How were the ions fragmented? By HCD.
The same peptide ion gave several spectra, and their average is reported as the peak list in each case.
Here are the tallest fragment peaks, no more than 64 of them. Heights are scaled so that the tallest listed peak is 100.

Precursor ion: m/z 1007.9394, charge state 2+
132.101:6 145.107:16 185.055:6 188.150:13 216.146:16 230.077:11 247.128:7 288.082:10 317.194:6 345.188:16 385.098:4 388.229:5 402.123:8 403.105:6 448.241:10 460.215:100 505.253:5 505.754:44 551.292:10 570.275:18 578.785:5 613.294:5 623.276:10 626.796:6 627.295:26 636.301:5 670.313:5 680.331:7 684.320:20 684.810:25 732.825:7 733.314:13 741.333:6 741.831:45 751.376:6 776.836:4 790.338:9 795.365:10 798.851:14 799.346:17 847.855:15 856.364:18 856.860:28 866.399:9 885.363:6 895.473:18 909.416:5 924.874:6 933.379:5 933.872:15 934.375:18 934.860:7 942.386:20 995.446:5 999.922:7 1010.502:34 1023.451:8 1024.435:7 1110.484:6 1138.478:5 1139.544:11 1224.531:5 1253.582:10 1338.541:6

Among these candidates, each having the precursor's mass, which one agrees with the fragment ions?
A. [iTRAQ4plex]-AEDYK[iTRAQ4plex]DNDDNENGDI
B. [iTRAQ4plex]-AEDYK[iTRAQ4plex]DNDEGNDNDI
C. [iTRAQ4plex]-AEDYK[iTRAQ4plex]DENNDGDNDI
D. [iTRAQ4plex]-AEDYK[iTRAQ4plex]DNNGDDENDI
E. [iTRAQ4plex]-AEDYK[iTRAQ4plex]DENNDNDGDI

Candidate E. b and y ions matched in the spectrum: 11 for A, 10 for B, 15 for C, 9 for D and 17 for E.

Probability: 99%
Peak annotations:
mz,ion
132.101,y1
247.128,y2
216.146,b1
345.188,b2
460.215,b3
623.276,b4
895.473,b5
1010.502,b6
1139.544,b7
570.275,b7++
1253.582,b8
627.295,b8++
684.320,b9++
741.831,b10++
798.851,b11++
856.364,b12++
942.386,b14++
732.825,b10-H2O++
733.314,b10-NH3++
790.338,b11-NH3++
847.855,b12-NH3++
933.379,b14-H2O++
933.872,b14-NH3++
188.150,a1
317.194,a2
230.077,int. ND
288.082,int. DGD
388.229,int. K[iTRAQ4plex]D
402.123,int. DNDG
551.292,int. DYK[iTRAQ4plex]
680.331,int. EDYK[iTRAQ4plex]
145.107,whole tag
684.810,b9++ isotope
799.346,b11++ isotope
856.860,b12++ isotope
934.375,b14-NH3++ isotope